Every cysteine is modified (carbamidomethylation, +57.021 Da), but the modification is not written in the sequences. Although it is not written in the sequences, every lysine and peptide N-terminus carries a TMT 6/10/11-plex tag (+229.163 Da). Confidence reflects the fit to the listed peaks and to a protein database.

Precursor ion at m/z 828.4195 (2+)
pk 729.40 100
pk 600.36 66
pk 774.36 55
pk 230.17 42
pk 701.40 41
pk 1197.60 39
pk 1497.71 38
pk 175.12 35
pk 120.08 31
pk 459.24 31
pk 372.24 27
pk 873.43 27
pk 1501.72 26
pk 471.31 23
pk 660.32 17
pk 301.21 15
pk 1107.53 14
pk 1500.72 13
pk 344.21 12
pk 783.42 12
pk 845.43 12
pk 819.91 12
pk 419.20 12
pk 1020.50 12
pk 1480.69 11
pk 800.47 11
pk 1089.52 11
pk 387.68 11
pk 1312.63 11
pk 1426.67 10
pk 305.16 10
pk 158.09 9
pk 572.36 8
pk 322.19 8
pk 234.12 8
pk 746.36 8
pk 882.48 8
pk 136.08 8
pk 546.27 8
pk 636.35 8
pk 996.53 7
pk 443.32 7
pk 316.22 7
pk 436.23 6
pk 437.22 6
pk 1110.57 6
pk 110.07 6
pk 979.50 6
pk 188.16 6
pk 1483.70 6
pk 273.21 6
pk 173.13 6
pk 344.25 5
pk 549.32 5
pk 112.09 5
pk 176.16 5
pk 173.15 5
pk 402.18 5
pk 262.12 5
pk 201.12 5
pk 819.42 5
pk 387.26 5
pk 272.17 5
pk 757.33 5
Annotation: 175.12 -> y1, 322.19 -> y2, 436.23 -> y3, 549.32 -> y4, 636.35 -> y5, 783.42 -> y6, 882.48 -> y7, 996.53 -> y8, 1110.57 -> y9, 1197.60 -> y10, 1312.63 -> y11, 344.21 -> b1, 459.24 -> b2, 546.27 -> b3, 660.32 -> b4, 774.36 -> b5, 873.43 -> b6, 1020.50 -> b7, 1107.53 -> b8, 158.09 -> y1-NH3, 305.16 -> y2-NH3, 419.20 -> y3-NH3, 979.50 -> y8-NH3, 757.33 -> b5-NH3, 1089.52 -> b8-H2O, 316.22 -> a1, 746.36 -> a5, 845.43 -> a6, 819.42 -> prec-H2O++, 819.91 -> prec-NH3++, 173.13 -> internal SI-CO, 201.12 -> internal SI, 234.12 -> internal NF-CO, 262.12 -> internal NF, 112.09 -> imm R-NH3, 120.08 -> imm F, 230.17 -> tag ion
Ranked matches:
1) NDSNNVFSINFR - very high
Mods: only the fixed ones | Formula: C69[13C]4H111N20[15N]O23 | Share of listed intensity explained: 52% | Backbone bonds with an ion: 11 of 11 | Measured neutral mass: 1654.824 Da

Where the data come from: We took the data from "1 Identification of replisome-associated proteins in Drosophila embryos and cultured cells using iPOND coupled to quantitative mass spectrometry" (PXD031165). Sample organism: Drosophila melanogaster. Experimental condition: extract: iPOND streptavidin pull-down of EdU-labelled nascent chromatin; multiplexed conditions: EdU pulse and thymidine chase replicates. Peptides were produced with trypsin as the protease. The fragments were produced by HCD.